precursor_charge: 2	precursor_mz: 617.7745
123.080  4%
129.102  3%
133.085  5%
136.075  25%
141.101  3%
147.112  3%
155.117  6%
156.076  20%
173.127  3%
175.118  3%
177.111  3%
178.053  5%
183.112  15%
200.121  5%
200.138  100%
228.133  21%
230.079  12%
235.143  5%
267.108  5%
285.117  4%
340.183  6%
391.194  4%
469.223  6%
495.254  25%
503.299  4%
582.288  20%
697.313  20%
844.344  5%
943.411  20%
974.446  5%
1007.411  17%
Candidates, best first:
1) NIYM[+15.9949]DSPLEH [99%]
Modifications: oxidation on M4
Formula: C53H79N13O19S
Precursor error: +0.7 ppm
Share of listed intensity explained: 77%
Bonds covered: 7 of 9
Stretches of unproven order: N1-I2, P7-L8
Interpreted peaks: 136.075 imm Y; 156.076 y1; 200.138 a2; 228.133 b2; 267.108 y2-H2O; 285.117 y2; 340.183 int(PLE); 391.194 b3; 495.254 y4; 582.288 y5; 697.313 y6; 844.344 y7; 943.411 y8-CH4SO; 1007.411 y8

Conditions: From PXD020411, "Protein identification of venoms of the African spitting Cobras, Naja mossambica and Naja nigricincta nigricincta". Species listed for the study: Naja mossambica and Naja nigricincta nigricincta. Experimental condition: material: venom; extract: unstained SDS-PAGE, in-gel trypsin digestion; method: DDA re-run with precursor exclusion list. The digestion used trypsin.